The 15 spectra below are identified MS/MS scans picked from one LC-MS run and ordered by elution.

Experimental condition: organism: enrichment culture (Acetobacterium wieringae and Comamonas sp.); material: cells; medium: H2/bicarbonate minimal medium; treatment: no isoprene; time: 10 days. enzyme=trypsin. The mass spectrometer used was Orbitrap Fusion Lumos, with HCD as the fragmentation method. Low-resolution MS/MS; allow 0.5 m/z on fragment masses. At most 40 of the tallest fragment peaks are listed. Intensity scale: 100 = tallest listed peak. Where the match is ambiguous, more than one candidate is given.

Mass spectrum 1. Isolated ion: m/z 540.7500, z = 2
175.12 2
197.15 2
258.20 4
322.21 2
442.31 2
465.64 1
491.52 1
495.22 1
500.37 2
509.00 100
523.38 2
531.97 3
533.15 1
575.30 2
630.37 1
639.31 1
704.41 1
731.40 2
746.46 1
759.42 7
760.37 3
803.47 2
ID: GRVEGMEM[Oxidation]R (0.90)
Modifications: oxidation on M8
Mass error: +0.2 ppm
Intensity explained: 17%
Peak assignments: 175.12 is y1 +R | 322.21 is y2 +M[Oxidation] | 442.31 is b4 | 630.37 is b6 +GM | 759.42 is b7 +E | 197.15 is b2-NH3 | 731.40 is a7 | 531.97 is parent-H2O++ | 760.37 is b7 M+1

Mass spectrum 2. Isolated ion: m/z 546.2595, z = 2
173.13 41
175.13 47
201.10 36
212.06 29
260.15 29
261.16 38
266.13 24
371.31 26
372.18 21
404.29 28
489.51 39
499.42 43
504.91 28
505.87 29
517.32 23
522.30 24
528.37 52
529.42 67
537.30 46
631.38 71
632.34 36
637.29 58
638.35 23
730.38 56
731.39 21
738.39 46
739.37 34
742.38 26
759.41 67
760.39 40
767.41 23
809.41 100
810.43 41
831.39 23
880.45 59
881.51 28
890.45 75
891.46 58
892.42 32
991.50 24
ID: NPAATDEAFR (0.99)
Modifications: none
Mass error: +0.1 ppm
Intensity explained: 37%
Peak assignments: 175.13 is y1 +R | 522.30 is y4 +EAF | 637.29 is y5 +D | 738.39 is y6 +T | 809.41 is y7 +A | 880.45 is y8 +A | 489.51 is y9++ +P | 212.06 is b2 +NP | 266.13 is b3-NH3 | 742.38 is a8 | 537.30 is parent-H2O++ | 638.35 is y5 M+1 | 810.43 is y7 M+1 | 881.51 is y8 M+1

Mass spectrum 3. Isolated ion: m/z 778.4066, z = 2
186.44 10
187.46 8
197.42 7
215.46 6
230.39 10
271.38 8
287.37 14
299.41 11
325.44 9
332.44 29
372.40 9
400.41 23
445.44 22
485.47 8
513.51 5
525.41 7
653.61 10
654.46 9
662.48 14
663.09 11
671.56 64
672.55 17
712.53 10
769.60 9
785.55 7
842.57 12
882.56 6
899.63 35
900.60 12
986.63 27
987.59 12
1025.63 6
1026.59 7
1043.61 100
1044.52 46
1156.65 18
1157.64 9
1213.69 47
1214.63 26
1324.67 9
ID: ITQGLGSGGNPEIGQK (0.99)
Modifications: none
Mass error: -1.0 ppm
Intensity explained: 84%
Peak assignments: 332.44 is y3 +GQK | 445.44 is y4 +I | 671.56 is y6 +PE | 785.55 is y7 +N | 842.57 is y8 +G | 899.63 is y9 +G | 986.63 is y10 +S | 1043.61 is y11 +G | 1156.65 is y12 +L | 1213.69 is y13 +G | 215.46 is b2 +IT | 400.41 is b4 +QG | 513.51 is b5 +L | 882.56 is y9-NH3 | 1025.63 is y11-H2O | 1026.59 is y11-NH3 | 662.48 is y14-H2O++ | 197.42 is b2-H2O | 325.44 is b3-H2O | 372.40 is a4 | 485.47 is a5 | 769.60 is parent-H2O++ | 672.55 is y6 M+1 | 900.60 is y9 M+1 | 987.59 is y10 M+1 | 1044.52 is y11 M+1 | 1157.64 is y12 M+1 | 1214.63 is y13 M+1

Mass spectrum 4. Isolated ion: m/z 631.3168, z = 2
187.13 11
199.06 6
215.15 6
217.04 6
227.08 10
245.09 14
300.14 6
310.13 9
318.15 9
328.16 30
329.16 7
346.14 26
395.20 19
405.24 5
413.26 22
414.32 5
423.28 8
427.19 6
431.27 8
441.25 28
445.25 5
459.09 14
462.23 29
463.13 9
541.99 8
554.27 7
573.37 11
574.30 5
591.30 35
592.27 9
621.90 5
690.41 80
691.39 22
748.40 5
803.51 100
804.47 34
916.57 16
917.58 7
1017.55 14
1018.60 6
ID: EDTIIVEGSGNK (0.99)
Modifications: none
Mass error: -0.6 ppm
Intensity explained: 82%
Peak assignments: 405.24 is y4 | 462.23 is y5 +G | 591.30 is y6 +E | 690.41 is y7 +V | 803.51 is y8 +I | 916.57 is y9 +I | 1017.55 is y10 +T | 245.09 is b2 +ED | 346.14 is b3 +T | 300.14 is y3-H2O | 445.25 is y5-NH3 | 573.37 is y6-H2O | 227.08 is b2-H2O | 328.16 is b3-H2O | 441.25 is b4-H2O | 554.27 is b5-H2O | 217.04 is a2 | 431.27 is a4 | 318.15 is y3 or a3 | 459.09 is b4 or y9++ | 463.13 is y5 M+1 | 592.27 is y6 M+1 | 691.39 is y7 M+1 | 804.47 is y8 M+1 | 917.58 is y9 M+1 | 1018.60 is y10 M+1

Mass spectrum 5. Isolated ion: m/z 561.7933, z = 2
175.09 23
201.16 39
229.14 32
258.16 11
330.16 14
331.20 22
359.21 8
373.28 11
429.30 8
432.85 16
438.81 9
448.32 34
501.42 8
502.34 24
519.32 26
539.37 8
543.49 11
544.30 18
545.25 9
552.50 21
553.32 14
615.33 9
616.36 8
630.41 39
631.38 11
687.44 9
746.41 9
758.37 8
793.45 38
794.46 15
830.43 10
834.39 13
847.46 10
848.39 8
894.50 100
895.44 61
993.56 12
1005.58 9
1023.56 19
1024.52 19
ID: VETYQEVVR (0.99)
Modifications: none
Mass error: +0.3 ppm
Intensity explained: 56%
Peak assignments: 175.09 is y1 +R | 373.28 is y3 +VV | 502.34 is y4 +E | 630.41 is y5 +Q | 793.45 is y6 +Y | 894.50 is y7 +T | 1023.56 is y8 +E | 229.14 is b2 +VE | 330.16 is b3 +T | 1005.58 is y8-H2O | 201.16 is a2 | 631.38 is y5 M+1 | 794.46 is y6 M+1 | 895.44 is y7 M+1

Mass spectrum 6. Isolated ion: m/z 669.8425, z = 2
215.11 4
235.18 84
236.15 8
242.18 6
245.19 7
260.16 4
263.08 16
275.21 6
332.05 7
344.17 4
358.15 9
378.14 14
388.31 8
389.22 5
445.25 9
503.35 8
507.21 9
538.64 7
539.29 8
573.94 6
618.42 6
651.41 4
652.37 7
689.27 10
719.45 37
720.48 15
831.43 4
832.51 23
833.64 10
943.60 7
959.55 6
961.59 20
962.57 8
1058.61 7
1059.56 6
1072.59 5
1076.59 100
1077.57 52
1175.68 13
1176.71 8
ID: YVDEITDDLKK (0.99)
Modifications: none
Mass error: -0.8 ppm
Intensity explained: 79%
Peak assignments: 275.21 is y2 +KK | 388.31 is y3 +L | 503.35 is y4 +D | 618.42 is y5 +D | 719.45 is y6 +T | 832.51 is y7 +I | 961.59 is y8 +E | 1076.59 is y9 +D | 1175.68 is y10 +V | 263.08 is b2 +YV | 378.14 is b3 +D | 507.21 is b4 +E | 943.60 is y8-H2O | 1058.61 is y9-H2O | 245.19 is b2-H2O | 235.18 is a2 | 720.48 is y6 M+1 | 833.64 is y7 M+1 | 962.57 is y8 M+1 | 1077.57 is y9 M+1 | 1176.71 is y10 M+1

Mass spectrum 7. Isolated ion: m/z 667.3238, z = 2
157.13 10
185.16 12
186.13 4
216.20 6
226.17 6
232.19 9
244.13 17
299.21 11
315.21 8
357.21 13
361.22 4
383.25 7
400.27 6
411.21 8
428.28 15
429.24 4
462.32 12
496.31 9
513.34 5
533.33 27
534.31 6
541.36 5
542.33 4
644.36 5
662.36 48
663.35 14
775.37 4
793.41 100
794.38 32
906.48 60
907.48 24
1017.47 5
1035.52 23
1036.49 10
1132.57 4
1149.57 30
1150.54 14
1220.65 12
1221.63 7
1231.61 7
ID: LANELMEATEGR (0.99)
Modifications: none
Mass error: -1.0 ppm
Intensity explained: 86%
Peak assignments: 232.19 is y2 +GR | 361.22 is y3 +E | 462.32 is y4 +T | 533.33 is y5 +A | 662.36 is y6 +E | 793.41 is y7 +M | 906.48 is y8 +L | 1035.52 is y9 +E | 1149.57 is y10 +N | 1220.65 is y11 +A | 185.16 is b2 +LA | 299.21 is b3 +N | 428.28 is b4 +E | 541.36 is b5 +L | 775.37 is y7-H2O | 1017.47 is y9-H2O | 1132.57 is y10-NH3 | 411.21 is b4-NH3 | 400.27 is a4 | 513.34 is a5 | 157.13 is y1-H2O or a2 | 429.24 is b4 M+1 | 534.31 is y5 M+1 | 663.35 is y6 M+1 | 794.38 is y7 M+1 | 907.48 is y8 M+1 | 1036.49 is y9 M+1 | 1150.54 is y10 M+1 | 1221.63 is y11 M+1

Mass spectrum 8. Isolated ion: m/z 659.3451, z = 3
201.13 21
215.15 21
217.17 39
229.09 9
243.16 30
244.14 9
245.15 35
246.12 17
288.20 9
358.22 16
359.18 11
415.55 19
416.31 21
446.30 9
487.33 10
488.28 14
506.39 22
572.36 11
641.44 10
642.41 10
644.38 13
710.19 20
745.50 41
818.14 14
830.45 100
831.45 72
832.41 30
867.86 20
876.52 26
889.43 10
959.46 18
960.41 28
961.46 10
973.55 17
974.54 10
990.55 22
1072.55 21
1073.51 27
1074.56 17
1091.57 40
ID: IEVDTPYGKPSDDISLVK (0.90)
Modifications: none
Mass error: -0.8 ppm
Intensity explained: 21%
Peak assignments: 446.30 is y4 | 876.52 is y8 | 973.55 is y9 +P | 487.33 is y9++ | 710.19 is y13++ | 818.14 is y15++ +DT | 867.86 is y16++ +V | 243.16 is b2 +IE | 215.15 is a2 | 229.09 is y2-NH3 or b4++ | 974.54 is y9 M+1

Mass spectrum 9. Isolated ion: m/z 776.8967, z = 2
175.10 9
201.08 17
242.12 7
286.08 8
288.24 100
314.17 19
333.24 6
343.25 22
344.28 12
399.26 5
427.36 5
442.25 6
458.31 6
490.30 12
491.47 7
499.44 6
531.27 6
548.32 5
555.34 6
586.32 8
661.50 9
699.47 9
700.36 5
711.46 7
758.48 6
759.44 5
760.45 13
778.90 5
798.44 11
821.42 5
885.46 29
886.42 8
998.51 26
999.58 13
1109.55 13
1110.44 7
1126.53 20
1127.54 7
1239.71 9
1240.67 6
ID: AEIIQLSSYTNGEK (0.99)
Modifications: none
Mass error: +0.5 ppm
Intensity explained: 48%
Peak assignments: 333.24 is y3 +GEK | 548.32 is y5 +TN | 711.46 is y6 +Y | 798.44 is y7 +S | 885.46 is y8 +S | 998.51 is y9 +L | 1126.53 is y10 +Q | 1239.71 is y11 +I | 201.08 is b2 +AE | 314.17 is b3 +I | 427.36 is b4 +I | 555.34 is b5 +Q | 531.27 is y5-NH3 | 1109.55 is y10-NH3 | 286.08 is a3 | 399.26 is a4 | 886.42 is y8 M+1 | 999.58 is y9 M+1 | 1110.44 is y10-NH3 M+1 | 1127.54 is y10 M+1 | 1240.67 is y11 M+1

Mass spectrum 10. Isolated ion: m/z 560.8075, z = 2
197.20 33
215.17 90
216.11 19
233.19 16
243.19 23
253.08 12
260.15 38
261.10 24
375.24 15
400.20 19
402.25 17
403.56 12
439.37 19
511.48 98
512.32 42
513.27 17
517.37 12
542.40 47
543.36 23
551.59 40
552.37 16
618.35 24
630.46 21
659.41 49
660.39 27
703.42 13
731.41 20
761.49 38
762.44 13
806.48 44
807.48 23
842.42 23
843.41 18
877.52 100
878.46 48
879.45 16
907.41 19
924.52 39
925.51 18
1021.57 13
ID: VPYMLVVGDK (0.99)
Modifications: none
Mass error: +0.6 ppm
Intensity explained: 30%
Peak assignments: 517.37 is y5 | 630.46 is y6 +L | 761.49 is y7 +M | 924.52 is y8 +Y | 1021.57 is y9 +P | 511.48 is y9++ | 197.20 is b2 +VP | 703.42 is b6 | 400.20 is y4-H2O | 551.59 is parent-H2O++ | 762.44 is y7 M+1 | 925.51 is y8 M+1

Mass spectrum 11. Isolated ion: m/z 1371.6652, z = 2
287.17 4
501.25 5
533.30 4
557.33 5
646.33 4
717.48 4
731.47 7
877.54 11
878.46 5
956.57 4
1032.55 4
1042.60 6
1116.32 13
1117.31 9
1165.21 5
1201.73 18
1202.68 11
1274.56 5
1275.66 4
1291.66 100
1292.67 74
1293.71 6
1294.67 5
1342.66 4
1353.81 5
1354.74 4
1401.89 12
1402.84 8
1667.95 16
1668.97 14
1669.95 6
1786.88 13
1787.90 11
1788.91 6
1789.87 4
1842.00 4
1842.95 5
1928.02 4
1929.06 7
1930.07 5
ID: SQAAQAADASSSPANPAPELM[Oxidation]GSEIVVK (0.90)
Modifications: oxidation on M21
Mass error: -0.7 ppm
Intensity explained: 15%
Peak assignments: 731.47 is y7 | 1667.95 is y16 | 1842.00 is y18 +SS | 1929.06 is y19 +S | 287.17 is b3 +SQA | 557.33 is b6 +AQA | 1668.97 is y16 M+1 | 1842.95 is y18 M+1 | 1930.07 is y19 M+1

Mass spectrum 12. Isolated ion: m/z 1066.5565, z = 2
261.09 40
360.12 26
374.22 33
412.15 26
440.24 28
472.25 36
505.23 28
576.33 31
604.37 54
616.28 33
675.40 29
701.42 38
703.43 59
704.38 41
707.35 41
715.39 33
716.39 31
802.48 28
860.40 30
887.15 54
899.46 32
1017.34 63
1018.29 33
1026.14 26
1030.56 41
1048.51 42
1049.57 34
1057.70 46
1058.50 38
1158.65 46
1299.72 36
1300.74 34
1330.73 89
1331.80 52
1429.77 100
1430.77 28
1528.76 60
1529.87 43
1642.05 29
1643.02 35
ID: VPYMLVVGDKEAEGGDLALR (0.99)
Modifications: none
Mass error: +0.0 ppm
Intensity explained: 63%
Peak assignments: 472.25 is y4 | 701.42 is y7 +GGD | 1030.56 is y10 +EAE | 1158.65 is y11 +K | 1330.73 is y13 +GD | 1429.77 is y14 +V | 715.39 is y14++ | 1528.76 is y15 +V | 1642.05 is y16 +L | 887.15 is y17++ +M | 1017.34 is y19++ +PY | 360.12 is b3 +VPY | 604.37 is b5 +ML | 703.43 is b6 +V | 802.48 is b7 +V | 576.33 is a5 | 675.40 is a6 | 1057.70 is parent-H2O++ | 1331.80 is y13 M+1 | 1430.77 is y14 M+1 | 1529.87 is y15 M+1 | 1643.02 is y16 M+1

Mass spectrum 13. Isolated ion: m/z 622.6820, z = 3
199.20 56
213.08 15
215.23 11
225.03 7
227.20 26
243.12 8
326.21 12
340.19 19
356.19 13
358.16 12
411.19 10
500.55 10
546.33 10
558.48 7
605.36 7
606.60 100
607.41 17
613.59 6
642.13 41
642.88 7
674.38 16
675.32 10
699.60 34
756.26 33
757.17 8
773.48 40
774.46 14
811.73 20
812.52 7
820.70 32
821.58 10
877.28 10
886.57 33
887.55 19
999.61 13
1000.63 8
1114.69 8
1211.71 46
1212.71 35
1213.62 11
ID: LLELDAPDIIVQNEKR (0.99)
Modifications: none
Mass error: -0.9 ppm
Intensity explained: 75%
Peak assignments: 546.33 is y4 | 674.38 is y5 +Q | 773.48 is y6 +V | 886.57 is y7 +I | 999.61 is y8 +I | 500.55 is y8++ | 1114.69 is y9 +D | 1211.71 is y10 +P | 606.60 is y10++ | 642.13 is y11++ +A | 699.60 is y12++ +D | 756.26 is y13++ +L | 820.70 is y14++ +E | 877.28 is y15++ +L | 227.20 is b2 +LL | 356.19 is b3 +E | 199.20 is a2 | 774.46 is y6 M+1 | 887.55 is y7 M+1 | 1000.63 is y8 M+1 | 1212.71 is y10 M+1

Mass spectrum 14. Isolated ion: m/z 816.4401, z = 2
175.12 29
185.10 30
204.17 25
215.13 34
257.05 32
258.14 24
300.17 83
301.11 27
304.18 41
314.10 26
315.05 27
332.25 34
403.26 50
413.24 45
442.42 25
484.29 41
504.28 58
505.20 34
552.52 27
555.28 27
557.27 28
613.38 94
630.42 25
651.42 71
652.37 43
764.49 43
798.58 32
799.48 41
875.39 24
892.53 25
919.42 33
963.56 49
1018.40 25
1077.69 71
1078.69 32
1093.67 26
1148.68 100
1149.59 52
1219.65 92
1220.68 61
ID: ADLLAANAQIFTAQGK (0.99)
Modifications: none
Mass error: -1.4 ppm
Intensity explained: 57%
Peak assignments: 204.17 is y2 +GK | 332.25 is y3 +Q | 403.26 is y4 +A | 504.28 is y5 +T | 651.42 is y6 +F | 764.49 is y7 +I | 892.53 is y8 +Q | 963.56 is y9 +A | 1077.69 is y10 +N | 1148.68 is y11 +A | 1219.65 is y12 +A | 300.17 is b3 +ADL | 413.24 is b4 +L | 484.29 is b5 +A | 555.28 is b6 +A | 1078.69 is y10 M+1 | 1149.59 is y11 M+1 | 1220.68 is y12 M+1

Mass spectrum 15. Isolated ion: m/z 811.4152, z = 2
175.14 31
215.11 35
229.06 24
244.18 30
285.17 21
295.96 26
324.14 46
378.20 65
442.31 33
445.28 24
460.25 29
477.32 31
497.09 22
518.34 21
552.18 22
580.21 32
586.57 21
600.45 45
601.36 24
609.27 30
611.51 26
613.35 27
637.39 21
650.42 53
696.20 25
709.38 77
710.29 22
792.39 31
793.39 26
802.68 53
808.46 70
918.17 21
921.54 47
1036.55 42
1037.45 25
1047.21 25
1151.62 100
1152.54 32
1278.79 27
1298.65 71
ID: [Gln->pyro-Glu]-QVIFDDLVENYKR (0.99)
Modifications: cyclisation to pyroglutamate on the N-terminus
Mass error: +0.7 ppm
Intensity explained: 47%
Peak assignments: 175.14 is y1 +R | 580.21 is y4 +NYK | 709.38 is y5 +E | 808.46 is y6 +V | 921.54 is y7 +L | 1036.55 is y8 +D | 1151.62 is y9 +D | 1298.65 is y10 +F | 324.14 is b3 +[Gln->pyro-Glu]-QVI | 285.17 is y2-H2O | 802.68 is parent-H2O++ | 710.29 is y5 M+1 | 1037.45 is y8 M+1 | 1152.54 is y9 M+1